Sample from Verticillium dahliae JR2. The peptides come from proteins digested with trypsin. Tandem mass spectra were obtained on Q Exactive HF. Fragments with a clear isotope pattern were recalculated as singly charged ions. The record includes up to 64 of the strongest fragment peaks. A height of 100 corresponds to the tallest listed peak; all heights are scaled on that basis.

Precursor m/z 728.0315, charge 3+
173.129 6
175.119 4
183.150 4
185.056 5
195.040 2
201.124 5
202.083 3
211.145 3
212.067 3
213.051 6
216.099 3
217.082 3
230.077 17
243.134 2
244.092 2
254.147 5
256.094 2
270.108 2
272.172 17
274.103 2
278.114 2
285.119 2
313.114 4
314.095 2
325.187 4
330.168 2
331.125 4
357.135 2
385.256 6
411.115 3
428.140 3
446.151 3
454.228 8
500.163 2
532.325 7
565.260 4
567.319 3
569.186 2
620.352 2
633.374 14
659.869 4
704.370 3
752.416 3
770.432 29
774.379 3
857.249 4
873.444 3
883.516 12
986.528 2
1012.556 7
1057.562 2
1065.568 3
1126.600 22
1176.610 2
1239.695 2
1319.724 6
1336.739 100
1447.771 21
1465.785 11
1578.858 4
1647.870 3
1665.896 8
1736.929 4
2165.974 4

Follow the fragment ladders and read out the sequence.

The precursor ion (m/z 728.0315, charge 3+) has a neutral mass of 2181.073 Da.

y ladder from the C-terminus, baseline water + proton = 19.018:
y1 175.119: +156.101 = R
y2 272.172: +97.053 = P
y3 385.256: +113.084 = L/I
y4 532.325: +147.069 = F
y5 633.374: +101.049 = T
y6 770.432: +137.058 = H
y7 883.516: +113.084 = L/I
y8 1012.556: +129.040 = E
y9 1126.600: +114.044 = N
y10 1239.695: +113.095 = L/I
y11 1336.739: +97.044 = P
y12 1465.785: +129.046 = E
y13 1578.858: +113.073 = L/I
y14 1665.896: +87.038 = S
y15 1736.929: +71.033 = A
Remaining mass between the last y ion and MH+: 445.15 = an unresolved gap

Reading the b ions from the N-terminus, with a proton (1.007) as the start:
b2 230.077: +229.070 = a gap consistent with D + N
b3 331.125: +101.048 = T
b4 446.151: +115.026 = D

That gives [229.070 Da]TDASLEPLNELHTFLPR; these steps do not settle the rest. L is written for L/I.

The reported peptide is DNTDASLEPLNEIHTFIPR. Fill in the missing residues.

- DN: calculated 229.070, observed 229.070
Calculated mass 2181.070 Da; observed 2181.073 Da.

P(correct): 0.99
Peak assignments: 175.119 = y1, 272.172 = y2, 385.256 = y3, 532.325 = y4, 633.374 = y5, 770.432 = y6, 883.516 = y7, 1012.556 = y8, 1126.600 = y9, 1239.695 = y10, 620.352 = y10 2+, 1336.739 = y11, 1465.785 = y12, 1578.858 = y13, 1665.896 = y14, 1736.929 = y15, 230.077 = b2, 331.125 = b3, 446.151 = b4, 752.416 = y6-H2O, 1319.724 = y11-NH3, 659.869 = y11-H2O 2+, 1447.771 = y12-H2O, 212.067 = b2-H2O, 213.051 = b2-NH3, 313.114 = b3-H2O, 314.095 = b3-NH3, 428.140 = b4-H2O, 500.163 = b5-NH3, 202.083 = a2, 173.129 = internal SL-CO, 183.150 = internal PL-CO, 201.124 = internal SL, 211.145 = internal PL, 216.099 = internal NT, 217.082 = internal TD, 243.134 = internal LE, 244.092 = internal NE, 256.094 = internal DAS-H2O, 274.103 = internal DAS, 325.187 = internal PLN, 330.168 = internal SLE, 454.228 = internal EPLN, 567.319 = internal PLNEI, 704.370 = internal PLNEIH